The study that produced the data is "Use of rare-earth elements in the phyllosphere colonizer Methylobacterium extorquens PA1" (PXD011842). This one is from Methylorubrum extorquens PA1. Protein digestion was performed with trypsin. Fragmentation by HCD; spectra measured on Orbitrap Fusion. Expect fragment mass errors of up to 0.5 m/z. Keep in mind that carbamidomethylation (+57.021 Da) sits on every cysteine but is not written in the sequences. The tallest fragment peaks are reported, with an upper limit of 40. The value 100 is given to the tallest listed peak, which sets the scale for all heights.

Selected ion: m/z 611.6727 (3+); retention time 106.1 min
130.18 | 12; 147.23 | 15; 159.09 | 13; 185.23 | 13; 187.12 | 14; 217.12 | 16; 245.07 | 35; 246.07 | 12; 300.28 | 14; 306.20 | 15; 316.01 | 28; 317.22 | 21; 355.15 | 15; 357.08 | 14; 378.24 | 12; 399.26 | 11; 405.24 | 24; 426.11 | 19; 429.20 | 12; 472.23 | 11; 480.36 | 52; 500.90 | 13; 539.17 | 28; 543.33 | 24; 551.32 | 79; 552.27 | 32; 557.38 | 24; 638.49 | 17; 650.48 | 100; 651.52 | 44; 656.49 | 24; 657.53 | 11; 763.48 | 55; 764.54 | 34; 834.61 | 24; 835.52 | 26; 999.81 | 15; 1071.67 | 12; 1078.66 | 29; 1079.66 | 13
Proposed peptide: VSAVDALVDEALVAYAVK 99%
Modifications: none; Molecular formula: C83H137N19O27; Error: +1.7 ppm; Bonds covered: 11 of 17; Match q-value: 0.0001; Measured neutral mass: 1831.996 Da; Stretches of unproven order: V1-S2, A3-D5, D9-E10, Y15-V17
Interpreted peaks:
130.18 | 12 "y1-NH3"; 147.23 | 15 "y1"; 159.09 | 13 "n/a"; 185.23 | 13 "n/a"; 187.12 | 14 "b2"; 217.12 | 16 "n/a"; 245.07 | 35 "n/a"; 246.07 | 12 "n/a"; 300.28 | 14 "y3-NH3"; 306.20 | 15 "n/a"; 316.01 | 28 "n/a"; 317.22 | 21 "n/a"; 355.15 | 15 "n/a"; 357.08 | 14 "n/a"; 378.24 | 12 "n/a"; 399.26 | 11 "n/a"; 405.24 | 24 "n/a"; 426.11 | 19 "n/a"; 429.20 | 12 "n/a"; 472.23 | 11 "b5"; 480.36 | 52 "y4"; 500.90 | 13 "n/a"; 539.17 | 28 "n/a"; 543.33 | 24 "b6"; 551.32 | 79 "y5"; 552.27 | 32 "y5 M+1"; 557.38 | 24 "n/a"; 638.49 | 17 "b7-H2O"; 650.48 | 100 "y6"; 651.52 | 44 "y6 M+1"; 656.49 | 24 "b7"; 657.53 | 11 "b7 M+1"; 763.48 | 55 "y7"; 764.54 | 34 "y7 M+1"; 834.61 | 24 "y8"; 835.52 | 26 "n/a"; 999.81 | 15 "n/a"; 1071.67 | 12 "n/a"; 1078.66 | 29 "y10"; 1079.66 | 13 "y10 M+1"